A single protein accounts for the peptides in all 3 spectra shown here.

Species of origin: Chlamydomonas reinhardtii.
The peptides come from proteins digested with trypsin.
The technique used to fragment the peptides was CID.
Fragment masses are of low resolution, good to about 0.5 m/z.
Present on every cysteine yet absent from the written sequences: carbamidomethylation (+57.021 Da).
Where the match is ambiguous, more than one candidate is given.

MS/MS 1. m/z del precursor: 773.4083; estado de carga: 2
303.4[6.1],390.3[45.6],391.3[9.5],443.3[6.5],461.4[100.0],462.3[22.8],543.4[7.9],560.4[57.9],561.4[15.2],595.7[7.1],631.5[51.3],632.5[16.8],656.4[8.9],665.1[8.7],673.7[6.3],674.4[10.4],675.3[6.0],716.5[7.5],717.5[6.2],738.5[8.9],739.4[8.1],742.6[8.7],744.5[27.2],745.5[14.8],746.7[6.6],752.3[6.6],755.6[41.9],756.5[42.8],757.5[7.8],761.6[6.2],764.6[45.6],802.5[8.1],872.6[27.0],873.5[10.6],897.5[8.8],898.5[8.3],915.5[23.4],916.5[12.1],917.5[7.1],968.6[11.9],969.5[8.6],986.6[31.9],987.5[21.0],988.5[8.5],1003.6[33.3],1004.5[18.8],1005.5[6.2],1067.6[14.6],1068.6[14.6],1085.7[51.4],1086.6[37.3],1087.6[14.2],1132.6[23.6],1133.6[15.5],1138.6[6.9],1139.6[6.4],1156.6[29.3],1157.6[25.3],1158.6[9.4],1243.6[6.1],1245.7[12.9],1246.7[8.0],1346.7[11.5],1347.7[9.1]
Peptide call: AQTLEMQLAVASQR [very strong]
Assignments:
y2+	303.4
y3+	390.3
y3+ iso1	391.3
y4-H2O+	443.3
y4+	461.4
y4+ iso1	462.3
y5+	560.4
y5+ iso1	561.4
y6+	631.5
y6+ iso1	632.5
b6-H2O+	656.4
b6+	674.4
b6+ iso1	675.3
y7+	744.5
y7+ iso1	745.5
precursor-H2O++	764.6
b7+	802.5
y8+	872.6
y8+ iso1	873.5
b8-H2O+	897.5
b8+	915.5
b8+ iso1	916.5
b9-H2O+	968.6
b9-H2O+ iso1	969.5
b9+	986.6
b9+ iso1	987.5
y9+	1003.6
y9+ iso1	1004.5
b10-H2O+	1067.6
b10-NH3+	1068.6
b10+	1085.7
b10+ iso1	1086.6
y10+	1132.6
y10+ iso1	1133.6
b11-H2O+	1138.6
b11+	1156.6
b11+ iso1	1157.6
b12+	1243.6
y11+	1245.7
y11+ iso1	1246.7
y12+	1346.7
y12+ iso1	1347.7

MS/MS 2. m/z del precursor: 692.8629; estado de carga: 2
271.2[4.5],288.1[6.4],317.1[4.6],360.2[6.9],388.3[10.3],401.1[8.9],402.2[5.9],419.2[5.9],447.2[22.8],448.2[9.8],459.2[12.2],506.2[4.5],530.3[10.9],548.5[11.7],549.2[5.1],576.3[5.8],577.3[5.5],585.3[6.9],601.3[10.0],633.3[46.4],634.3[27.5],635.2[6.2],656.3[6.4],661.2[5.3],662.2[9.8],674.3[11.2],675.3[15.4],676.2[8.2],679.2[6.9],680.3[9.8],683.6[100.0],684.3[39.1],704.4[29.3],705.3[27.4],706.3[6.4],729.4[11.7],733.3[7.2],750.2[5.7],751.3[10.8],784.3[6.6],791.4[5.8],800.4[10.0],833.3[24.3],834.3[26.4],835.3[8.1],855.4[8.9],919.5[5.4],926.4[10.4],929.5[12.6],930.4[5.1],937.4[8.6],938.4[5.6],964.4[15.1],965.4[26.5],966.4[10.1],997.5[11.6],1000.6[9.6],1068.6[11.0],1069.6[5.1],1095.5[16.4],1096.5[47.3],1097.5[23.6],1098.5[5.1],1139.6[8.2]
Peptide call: AAELAEAQAAAAAAR [very strong]
Assignments:
y3+	317.1
y4+	388.3
y5+	459.2
y6+	530.3
b6+	585.3
y7+	601.3
b7+	656.3
precursor-H2O++	683.6
y8+	729.4
b8+	784.3
y9+	800.4
b9+	855.4
b10+	926.4
y10+	929.5
y10+ iso1	930.4
b11+	997.5
y11+	1000.6
b12+	1068.6
b12+ iso1	1069.6
y12-NH3+	1096.5
y12-NH3+ iso1	1097.5
b13+	1139.6

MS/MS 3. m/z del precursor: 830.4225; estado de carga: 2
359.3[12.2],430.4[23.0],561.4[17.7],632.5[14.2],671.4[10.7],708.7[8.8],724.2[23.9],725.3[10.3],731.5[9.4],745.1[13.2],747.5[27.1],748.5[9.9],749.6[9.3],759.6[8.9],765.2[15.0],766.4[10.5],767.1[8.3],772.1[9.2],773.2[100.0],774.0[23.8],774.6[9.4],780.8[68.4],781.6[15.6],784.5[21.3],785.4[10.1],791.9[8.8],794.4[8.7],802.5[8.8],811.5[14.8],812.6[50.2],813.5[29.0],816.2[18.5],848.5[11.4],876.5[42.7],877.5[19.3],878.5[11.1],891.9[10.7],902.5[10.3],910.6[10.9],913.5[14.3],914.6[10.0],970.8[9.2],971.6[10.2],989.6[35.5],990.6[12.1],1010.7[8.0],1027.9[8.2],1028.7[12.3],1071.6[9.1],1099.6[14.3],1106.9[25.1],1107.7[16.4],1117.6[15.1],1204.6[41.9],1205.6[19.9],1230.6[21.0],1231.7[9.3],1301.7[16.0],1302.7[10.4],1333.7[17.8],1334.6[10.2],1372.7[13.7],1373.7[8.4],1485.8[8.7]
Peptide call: AAALESQLEDAMAALR [very strong]
Assignments:
y3+	359.3
y4+	430.4
y5+	561.4
y6+	632.5
b7+	671.4
y13++	724.2
y7+	747.5
y7+ iso1	748.5
y14++	759.6
b8+	784.5
b8+ iso1	785.4
y8+	876.5
y8+ iso1	877.5
b9+	913.5
b9+ iso1	914.6
y9-H2O+	971.6
y9+	989.6
y9+ iso1	990.6
b10+	1028.7
a11+	1071.6
b11+	1099.6
y10+	1117.6
y11+	1204.6
y11+ iso1	1205.6
b12+	1230.6
b12+ iso1	1231.7
b13+	1301.7
b13+ iso1	1302.7
y12+	1333.7
y12+ iso1	1334.6
b14+	1372.7
b14+ iso1	1373.7
b15+	1485.8

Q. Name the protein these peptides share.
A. Uncharacterized protein (CHLRE_07g336750v5, A0A2K3DKA0).